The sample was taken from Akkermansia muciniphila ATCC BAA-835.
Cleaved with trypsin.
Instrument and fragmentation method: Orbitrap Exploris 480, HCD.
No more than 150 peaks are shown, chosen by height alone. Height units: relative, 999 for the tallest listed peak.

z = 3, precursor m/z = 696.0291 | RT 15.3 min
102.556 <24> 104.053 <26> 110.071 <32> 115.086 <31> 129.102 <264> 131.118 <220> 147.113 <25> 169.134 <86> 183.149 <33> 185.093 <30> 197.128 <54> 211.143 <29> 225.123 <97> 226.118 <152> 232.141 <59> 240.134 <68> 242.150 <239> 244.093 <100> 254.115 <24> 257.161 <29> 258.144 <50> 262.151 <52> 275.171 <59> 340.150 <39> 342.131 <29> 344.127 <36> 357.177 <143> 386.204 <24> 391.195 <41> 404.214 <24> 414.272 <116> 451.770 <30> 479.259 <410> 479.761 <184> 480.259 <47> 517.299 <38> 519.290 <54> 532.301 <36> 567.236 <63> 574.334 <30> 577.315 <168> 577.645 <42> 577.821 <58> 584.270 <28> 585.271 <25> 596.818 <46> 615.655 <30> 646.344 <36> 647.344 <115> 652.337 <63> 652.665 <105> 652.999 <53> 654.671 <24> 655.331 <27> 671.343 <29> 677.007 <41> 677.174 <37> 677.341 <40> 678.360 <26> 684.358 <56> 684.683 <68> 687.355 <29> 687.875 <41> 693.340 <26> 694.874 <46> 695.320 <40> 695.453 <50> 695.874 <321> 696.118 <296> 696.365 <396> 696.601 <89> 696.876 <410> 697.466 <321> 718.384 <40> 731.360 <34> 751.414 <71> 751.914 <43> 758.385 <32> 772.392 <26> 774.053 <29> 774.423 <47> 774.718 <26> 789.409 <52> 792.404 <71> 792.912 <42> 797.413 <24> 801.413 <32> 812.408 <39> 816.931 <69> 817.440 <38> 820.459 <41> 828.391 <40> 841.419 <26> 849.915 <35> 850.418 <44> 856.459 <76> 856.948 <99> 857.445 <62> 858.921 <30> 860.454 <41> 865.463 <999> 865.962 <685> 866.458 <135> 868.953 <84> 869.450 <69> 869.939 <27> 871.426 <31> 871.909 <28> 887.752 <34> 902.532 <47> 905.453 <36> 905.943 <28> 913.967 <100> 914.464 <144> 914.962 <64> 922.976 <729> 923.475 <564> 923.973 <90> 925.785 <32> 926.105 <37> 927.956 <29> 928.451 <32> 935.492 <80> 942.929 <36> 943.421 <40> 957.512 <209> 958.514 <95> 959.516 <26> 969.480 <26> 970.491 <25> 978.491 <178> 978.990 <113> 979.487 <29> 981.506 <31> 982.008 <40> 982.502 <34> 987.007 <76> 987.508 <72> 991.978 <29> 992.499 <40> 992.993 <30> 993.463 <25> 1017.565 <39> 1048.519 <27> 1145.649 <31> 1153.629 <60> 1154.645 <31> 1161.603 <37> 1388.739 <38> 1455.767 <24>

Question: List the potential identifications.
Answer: LQDPMLNEKDKKELEQK
P(correct): 90%
Other candidates: nothing close

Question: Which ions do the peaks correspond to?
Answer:
- y14++, 865.46
- y15++, 922.98
- y14++ isotope, 865.96
- y15++ isotope, 923.48
- y1-H2O, 129.10
- b2, 242.15
- y16-NH3++, 978.49
- y15-NH3++, 914.46
- b3, 357.18
- y14++ 2nd isotope, 866.46
- y16-NH3++ isotope, 978.99
- y15-H2O++, 913.97
- int. QD, 244.09
- y14-NH3++, 856.95
- b2-NH3, 225.12
- y15++ 2nd isotope, 923.97
- y14-H2O++, 856.46
- y16++, 987.01
- y16++ isotope, 987.51
- y12++, 751.41
- y13++, 816.93
- y15-NH3++ isotope, 914.96
- y14-NH3++ isotope, 857.45
- y2, 275.17
- y2-NH3, 258.14
- y7, 902.53
- y12++ isotope, 751.91
- b7, 812.41
- b3-NH3, 340.15
- y8, 1017.57
- y4, 517.30
- y13++ isotope, 817.44
- y11, 1388.74
- y5, 646.34
- int. DPM, 344.13
- y9, 1145.65
- y15+++, 615.66
- y7++, 451.77
- y2-H2O, 257.16
- y16-NH3++ 2nd isotope, 979.49
- b10-NH3++, 584.27
- imm(M), 104.05
- y1, 147.11
- int. PMLNE, 585.27
- y3, 404.21
- y3-H2O, 386.20